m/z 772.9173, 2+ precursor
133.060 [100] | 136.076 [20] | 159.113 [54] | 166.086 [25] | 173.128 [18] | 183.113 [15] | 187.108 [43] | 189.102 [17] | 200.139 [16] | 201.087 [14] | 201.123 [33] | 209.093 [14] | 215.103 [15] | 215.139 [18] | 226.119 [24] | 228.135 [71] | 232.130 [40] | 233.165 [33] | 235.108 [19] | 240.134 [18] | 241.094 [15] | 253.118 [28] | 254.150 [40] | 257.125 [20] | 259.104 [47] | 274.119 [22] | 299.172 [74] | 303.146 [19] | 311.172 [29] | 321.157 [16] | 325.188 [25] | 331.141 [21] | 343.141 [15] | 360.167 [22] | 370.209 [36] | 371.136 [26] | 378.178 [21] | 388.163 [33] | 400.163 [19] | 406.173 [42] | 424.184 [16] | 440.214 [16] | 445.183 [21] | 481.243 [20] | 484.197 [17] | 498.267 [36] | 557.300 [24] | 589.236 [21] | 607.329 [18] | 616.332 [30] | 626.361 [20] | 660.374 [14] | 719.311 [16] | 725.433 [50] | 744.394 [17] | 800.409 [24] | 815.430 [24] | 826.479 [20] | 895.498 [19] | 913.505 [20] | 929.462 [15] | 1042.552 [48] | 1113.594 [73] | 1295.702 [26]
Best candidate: LNAAQKVTSEAISVN - 0.99
Modified residues: none; Chemical formula: C65H113N19O24; Theoretical neutral mass: 1543.8206 Da; Matched intensity: 41%; Cleavages seen: 12 of 14; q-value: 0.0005; Species: Caenorhabditis elegans; Observed mass: 1543.820 Da; Specificity: one end was not made by the enzyme; Order taken from the database: L1-N2, I12-S13
Peak annotations: [(133.060, "y1"), (299.172, "b3"), (1113.594, "b11"), (228.135, "b2"), (725.433, "b7"), (1042.552, "b10"), (232.130, "y2"), (498.267, "b5"), (370.209, "b4"), (1295.702, "b13-H2O"), (557.300, "b11^2"), (826.479, "b8"), (626.361, "b6"), (913.505, "b9"), (481.243, "b5-NH3"), (257.125, "internal NAA"), (895.498, "b9-H2O"), (200.139, "a2"), (215.103, "y2-NH3")]

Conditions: Species sampled: Caenorhabditis elegans. Experimental condition: strain: syp-4::ha(ie29); gfp::cosa-1(meIs8); genotype: HA-tagged SYP-4, GFP-tagged COSA-1; material: meiotic nuclei from germline; time: young adult (48 hours after L1); medium: peptone-enriched nematode growth medium with E. coli OP50; treatment: bait: anti-HA antibody (SYP-4::HA); extract: anti-HA immunoprecipitation, in-gel digestion. Cleavage enzyme: chymotrypsin.